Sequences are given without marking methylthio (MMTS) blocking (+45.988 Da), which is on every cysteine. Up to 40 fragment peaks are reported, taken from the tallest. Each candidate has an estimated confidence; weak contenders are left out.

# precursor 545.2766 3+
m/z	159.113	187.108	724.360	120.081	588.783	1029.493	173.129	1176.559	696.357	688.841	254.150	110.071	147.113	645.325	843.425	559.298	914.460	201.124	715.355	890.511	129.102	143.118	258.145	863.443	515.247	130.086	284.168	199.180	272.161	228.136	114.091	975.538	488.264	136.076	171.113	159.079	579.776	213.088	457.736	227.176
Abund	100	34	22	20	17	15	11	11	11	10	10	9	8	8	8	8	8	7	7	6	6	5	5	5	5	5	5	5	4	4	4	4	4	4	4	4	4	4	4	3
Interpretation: SVASLFDAFHAGFHK
How sure: 0.99
Theoretical neutral mass: 1632.8049 Da; Precursor error: +1.9 ppm; Backbone bonds with an ion: 12 of 14; Species: Rattus norvegicus; Observed mass: 1632.808 Da; Order not fixed by the main ion series: S1-V2, G12-F13
Marked peaks: y1 +K at 147.113 | y2 +H at 284.168 | y4 +GF at 488.264 | y5 +A at 559.298 | y6 +H at 696.357 | y7 +F at 843.425 | y8 +A at 914.460 | y8++ at 457.736 | y9 +D at 1029.493 | y9++ at 515.247 | y10 +F at 1176.559 | y10++ at 588.783 | y11++ +L at 645.325 | y12++ +S at 688.841 | y13++ +A at 724.360 | b2 +SV at 187.108 | b3 +A at 258.145 | y1-H2O at 129.102 | y1-NH3 at 130.086 | y10-H2O++ at 579.776 | y13-H2O++ at 715.355 | a2 at 159.113 | internal-VA-CO at 143.118 | internal-VA at 171.113 | internal-SL-CO at 173.129 | internal-SL at 201.124 | internal-ASL-H2O at 254.150 | internal-ASL at 272.161 | imm H at 110.071 | imm F at 120.081

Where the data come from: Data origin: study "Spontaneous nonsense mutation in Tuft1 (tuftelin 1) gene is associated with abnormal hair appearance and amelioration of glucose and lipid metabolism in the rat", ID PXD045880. The sample analysed here came from Rattus norvegicus. Conditions of this sample: strain: BXH6 recombinant inbred; material: liver; genotype: Tuft1 nonsense mutant. The proteins underwent trypsin digestion. Run on Orbitrap Exploris 480, fragmented with HCD.